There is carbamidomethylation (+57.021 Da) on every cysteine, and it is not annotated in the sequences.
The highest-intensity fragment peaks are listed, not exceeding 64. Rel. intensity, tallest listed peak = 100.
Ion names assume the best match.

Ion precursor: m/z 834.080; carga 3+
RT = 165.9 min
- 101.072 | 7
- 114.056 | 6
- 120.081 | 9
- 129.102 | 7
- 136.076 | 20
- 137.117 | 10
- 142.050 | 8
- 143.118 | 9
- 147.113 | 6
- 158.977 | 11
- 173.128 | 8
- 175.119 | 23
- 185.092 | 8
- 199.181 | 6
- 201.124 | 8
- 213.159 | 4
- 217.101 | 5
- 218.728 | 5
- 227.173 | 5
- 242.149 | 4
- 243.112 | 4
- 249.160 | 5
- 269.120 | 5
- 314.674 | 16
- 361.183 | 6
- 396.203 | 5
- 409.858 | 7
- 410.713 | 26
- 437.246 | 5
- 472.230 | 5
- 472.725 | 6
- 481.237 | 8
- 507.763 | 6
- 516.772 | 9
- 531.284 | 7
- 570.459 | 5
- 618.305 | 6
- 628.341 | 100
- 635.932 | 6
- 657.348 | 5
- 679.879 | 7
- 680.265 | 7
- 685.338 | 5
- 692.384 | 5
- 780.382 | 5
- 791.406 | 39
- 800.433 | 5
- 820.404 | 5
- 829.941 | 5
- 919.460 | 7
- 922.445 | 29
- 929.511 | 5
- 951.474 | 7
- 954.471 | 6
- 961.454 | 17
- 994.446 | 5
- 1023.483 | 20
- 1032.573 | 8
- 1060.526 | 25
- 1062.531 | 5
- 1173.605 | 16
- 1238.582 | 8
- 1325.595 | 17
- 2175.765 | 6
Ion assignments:
mz,ion
175.12,y_1 +R
361.18,y_3 +AD
531.28,y_5 +GI
628.34,y_6 +P
314.67,y_6++
791.41,y_7 +Y
396.20,y_7++
922.45,y_8 +M
1023.48,y_9 +T
1238.58,y_12 +GGT
1325.60,y_13 +S
173.13,TV-CO internal
201.12,TV internal
213.16,VL internal
242.15,GIA internal
136.08,immonium Y
Top candidate: RKDLYAN[Deamidated]TVLSGGTTMYPGIADR
Certainty: 0.65
Competing matches: RKDLYANTVLSGGTTMYPGIADR isolated at M+1 - 0.25

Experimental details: Species of origin: Homo sapiens. Frag. method: HCD.